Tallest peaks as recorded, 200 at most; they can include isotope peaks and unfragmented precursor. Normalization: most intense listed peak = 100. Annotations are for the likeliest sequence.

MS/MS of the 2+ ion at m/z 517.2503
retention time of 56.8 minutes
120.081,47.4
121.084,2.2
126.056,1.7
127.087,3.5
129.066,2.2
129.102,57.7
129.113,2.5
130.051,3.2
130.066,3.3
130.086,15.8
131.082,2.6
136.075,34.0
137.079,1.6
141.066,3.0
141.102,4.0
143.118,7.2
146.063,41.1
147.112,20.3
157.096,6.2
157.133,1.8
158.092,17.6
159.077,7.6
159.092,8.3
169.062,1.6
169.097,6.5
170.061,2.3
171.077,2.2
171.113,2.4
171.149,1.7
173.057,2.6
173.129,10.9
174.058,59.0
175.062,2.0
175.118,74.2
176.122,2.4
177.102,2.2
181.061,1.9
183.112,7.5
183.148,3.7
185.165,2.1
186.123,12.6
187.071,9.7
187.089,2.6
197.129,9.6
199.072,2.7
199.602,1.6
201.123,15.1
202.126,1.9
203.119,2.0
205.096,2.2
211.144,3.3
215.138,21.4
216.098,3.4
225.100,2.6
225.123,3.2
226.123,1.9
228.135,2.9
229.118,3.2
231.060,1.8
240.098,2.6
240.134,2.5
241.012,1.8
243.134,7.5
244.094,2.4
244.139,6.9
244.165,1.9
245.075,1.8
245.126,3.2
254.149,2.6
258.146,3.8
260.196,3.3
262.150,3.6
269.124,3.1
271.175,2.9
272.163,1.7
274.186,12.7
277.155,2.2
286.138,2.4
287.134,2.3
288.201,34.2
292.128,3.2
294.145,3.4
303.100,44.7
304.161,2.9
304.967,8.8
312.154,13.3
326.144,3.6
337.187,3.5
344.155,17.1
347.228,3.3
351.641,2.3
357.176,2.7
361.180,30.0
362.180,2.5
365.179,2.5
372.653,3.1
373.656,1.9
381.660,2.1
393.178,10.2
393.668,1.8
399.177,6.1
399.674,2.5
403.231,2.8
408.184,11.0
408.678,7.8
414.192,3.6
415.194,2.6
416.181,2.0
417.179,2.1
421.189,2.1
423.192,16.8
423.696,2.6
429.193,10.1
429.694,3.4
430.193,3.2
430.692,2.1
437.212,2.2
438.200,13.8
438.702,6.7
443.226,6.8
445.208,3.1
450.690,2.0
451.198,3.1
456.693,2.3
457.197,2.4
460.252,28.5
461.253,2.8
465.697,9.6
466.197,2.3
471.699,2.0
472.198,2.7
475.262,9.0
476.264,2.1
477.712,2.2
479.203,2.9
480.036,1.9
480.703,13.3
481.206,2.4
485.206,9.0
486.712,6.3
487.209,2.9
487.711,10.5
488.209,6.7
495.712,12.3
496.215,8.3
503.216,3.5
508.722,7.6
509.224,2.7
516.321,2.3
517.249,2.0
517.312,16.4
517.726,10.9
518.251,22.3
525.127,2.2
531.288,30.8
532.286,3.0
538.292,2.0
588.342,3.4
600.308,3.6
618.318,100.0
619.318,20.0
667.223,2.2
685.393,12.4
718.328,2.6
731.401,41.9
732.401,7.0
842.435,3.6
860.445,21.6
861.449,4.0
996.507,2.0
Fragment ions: 175.118: y1+; 304.161: y2+; 361.180: y3+; 460.252: y4+; 531.288: y5+; 618.318: y6+; 731.401: y7+; 860.445: y8+; 174.058: b1+; 303.100: b2+; 416.181: b3+; 503.216: b4+; 158.092: y1-NH3+; 287.134: y2-NH3+; 344.155: y3-NH3+; 443.226: y4-NH3+; 600.308: y6-H2O+; 842.435: y8-H2O+; 485.206: b4-H2O+; 146.063: a1+; 517.249: precursor++; 129.102: int(VG-CO); 131.082: int(SA-CO); 141.066: int(SA-H2O); 143.118: int(AV-CO); 157.096: int(VG); 159.077: int(SA); 169.062: int(GE-H2O); 171.113: int(AV); 173.129: int(LS-CO); 183.112: int(LS-H2O); 187.071: int(GE); 201.123: int(LS); 215.138: int(EL-CO); 225.123: int(EL-H2O); 228.135: int(AVG); 240.134: int(SAV-H2O); 243.134: int(EL); 258.146: int(SAV); 286.138: int(VGE); 357.176: int(AVGE); 129.113: imm. R; 175.062: b1+ M+1; 176.122: y1+ M+1; 202.126: int(LS) M+1; 362.180: y3+ M+1; 461.253: y4+ M+1; 532.286: y5+ M+1; 619.318: y6+ M+1; 732.401: y7+ M+1; 861.449: y8+ M+1
Candidate sequences:
#1 [Acetyl]-MELSAVGER | very strong, 99%
Modified residues: acetylation on the N-terminus
Formula: C42H72N12O16S
Bonds covered: 8 of 8
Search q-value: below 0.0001
Neutral mass: 1032.486 Da

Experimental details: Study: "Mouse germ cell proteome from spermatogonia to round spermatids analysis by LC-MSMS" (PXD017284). Organism: Mus musculus. Conditions of this sample: material: male germ cells; fraction: fraction 1. Digestion protease: trypsin. Run on Q Exactive HF, fragmented with HCD.